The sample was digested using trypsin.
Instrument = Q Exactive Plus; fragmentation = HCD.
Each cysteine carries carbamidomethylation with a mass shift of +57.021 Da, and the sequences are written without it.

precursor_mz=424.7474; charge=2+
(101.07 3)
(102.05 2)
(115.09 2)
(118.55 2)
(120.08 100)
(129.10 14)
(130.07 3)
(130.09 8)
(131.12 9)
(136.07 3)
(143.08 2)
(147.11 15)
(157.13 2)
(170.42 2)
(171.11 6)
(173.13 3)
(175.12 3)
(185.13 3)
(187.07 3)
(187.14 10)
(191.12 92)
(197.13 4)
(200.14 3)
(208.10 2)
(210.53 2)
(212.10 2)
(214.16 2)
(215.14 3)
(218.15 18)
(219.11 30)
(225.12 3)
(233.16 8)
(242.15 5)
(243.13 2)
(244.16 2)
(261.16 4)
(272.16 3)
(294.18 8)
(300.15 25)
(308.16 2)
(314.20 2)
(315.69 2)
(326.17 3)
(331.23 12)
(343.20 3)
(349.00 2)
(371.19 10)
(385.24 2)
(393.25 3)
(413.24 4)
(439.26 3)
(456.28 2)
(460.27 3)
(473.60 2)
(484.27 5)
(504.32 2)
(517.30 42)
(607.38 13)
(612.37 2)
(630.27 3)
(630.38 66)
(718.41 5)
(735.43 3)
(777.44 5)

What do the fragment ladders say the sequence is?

The uncharged mass of the precursor at m/z 424.7474 (2+) is 847.480 Da.

y ions, from the C-terminus, starting at water plus a proton (19.018):
y1 147.11: +128.09 = K
y2 218.15: +71.04 = A
y3 331.23: +113.08 = L/I
y4 460.27: +129.04 = E
y5 517.30: +57.03 = G
y6 630.38: +113.08 = L/I
y7 777.44: +147.06 = F
Going from the last y ion to the whole peptide (MH+): 71.05 = A

Peptide matched to the spectrum: AFLGELAK, computed mass 847.480 Da. Note that the steps do not separate L from I.

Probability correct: 99%
Assigned peaks: immonium E = 102.05 | immonium F = 120.08 | y1-H2O = 129.10 | y1-NH3 = 130.09 | y1 = 147.11 | int(LA-CO) = 157.13 | int(LG) = 171.11 | int(LA) = 185.13 | int(GE) = 187.07 | a2 = 191.12 | y2-H2O = 200.14 | int(EL-CO) = 215.14 | y2 = 218.15 | b2 = 219.11 | int(EL-H2O) = 225.12 | int(FL-CO) = 233.16 | int(EL) = 243.13 | int(FL) = 261.16 | int(LGE) = 300.15 | y3-NH3 = 314.20 | y6^2+ = 315.69 | y3 = 331.23 | int(GELA) = 371.19 | int(LGEL) = 413.24 | y4 = 460.27 | y5 = 517.30 | y6-H2O = 612.37 | y6 = 630.38 | y7 = 777.44
Likely co-fragmented peptide: LQTLVFK (2+, m/z 424.77): b2 = 242.15 | y2 = 294.18 | b3 = 343.20 | y3 = 393.25 | b4 = 456.28 | y5 = 607.38 | y6 = 735.43